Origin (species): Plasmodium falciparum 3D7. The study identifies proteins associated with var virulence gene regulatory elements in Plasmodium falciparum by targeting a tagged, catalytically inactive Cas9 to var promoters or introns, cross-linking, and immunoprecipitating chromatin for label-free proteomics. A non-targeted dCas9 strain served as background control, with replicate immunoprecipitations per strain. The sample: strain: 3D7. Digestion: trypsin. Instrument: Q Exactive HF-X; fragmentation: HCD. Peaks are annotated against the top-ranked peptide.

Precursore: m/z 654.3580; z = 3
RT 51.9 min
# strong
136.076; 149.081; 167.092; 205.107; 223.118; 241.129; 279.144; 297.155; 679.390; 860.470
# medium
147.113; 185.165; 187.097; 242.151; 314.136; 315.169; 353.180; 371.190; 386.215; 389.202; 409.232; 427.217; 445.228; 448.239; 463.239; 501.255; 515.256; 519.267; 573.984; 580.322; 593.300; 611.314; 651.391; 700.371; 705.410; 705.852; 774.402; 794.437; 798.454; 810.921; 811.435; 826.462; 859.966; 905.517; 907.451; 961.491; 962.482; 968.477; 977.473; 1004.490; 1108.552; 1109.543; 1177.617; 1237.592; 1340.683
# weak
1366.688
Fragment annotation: 386.22 y3, 515.26 y4, 700.37 y6, 961.49 y8, 1108.55 y9, 1237.59 y10, 860.47 y14^2, 242.15 b2, 353.18 b3-17
Leading candidate: IQQIIKEFFNGKEPNR [good, 90%]
Formula: C89H141N25O25
Monoisotopic mass: 1960.0530 Da
Precursor mass error: -0.4 ppm
Bonds covered: 7 of 15
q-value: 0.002
Source protein: Endoplasmic reticulum chaperone BIP (PF3D7_0917900, Q8I2X4)
Protein positions: 368-383
Protein's organism: Plasmodium falciparum
Neutral mass: 1960.052 Da
Residues whose order the peaks leave open: I1-Q2, Q3-K6, F9-N10, G11-K12, P14-R16